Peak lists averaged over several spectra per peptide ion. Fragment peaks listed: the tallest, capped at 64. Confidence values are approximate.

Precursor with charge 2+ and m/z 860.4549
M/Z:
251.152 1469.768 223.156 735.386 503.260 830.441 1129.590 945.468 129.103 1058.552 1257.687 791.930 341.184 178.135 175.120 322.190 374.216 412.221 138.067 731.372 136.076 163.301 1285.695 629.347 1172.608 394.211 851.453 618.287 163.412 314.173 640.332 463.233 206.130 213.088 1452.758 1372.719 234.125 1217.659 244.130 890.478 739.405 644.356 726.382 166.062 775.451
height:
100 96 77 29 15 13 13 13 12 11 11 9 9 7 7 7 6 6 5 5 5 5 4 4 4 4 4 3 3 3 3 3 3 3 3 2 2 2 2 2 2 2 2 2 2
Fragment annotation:
175.120,y_1 +R
374.216,y_4 +AGA
503.260,y_5 +E
618.287,y_6 +D
731.372,y_7 +I
830.441,y_8 +V
945.468,y_9 +D
1058.552,y_10 +I
1129.590,y_11 +A
1257.687,y_12 +K
629.347,y_12²⁺
1372.719,y_13 +D
1469.768,y_14 +P
735.386,y_14²⁺
791.930,y_15²⁺ +L
251.152,b_2 +HL
463.233,b_4 +PD
775.451,b_7 +KAI
890.478,b_8 +D
1217.659,b_11 +VID
726.382,y_14-H2O²⁺
644.356,b_6-H2O
223.156,a_2
851.453,parent-H2O²⁺
213.088,int. PD
244.130,int. DK
341.184,int. PDK
412.221,int. PDKA
640.332,int. PDKAID
Best match: HLPDKAIDVIDEAGAR
Chance of being right: 99%
Modified residues: none; Explained intensity: 87%

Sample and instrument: Organism(s): Escherichia coli. Which fragmentation method? HCD.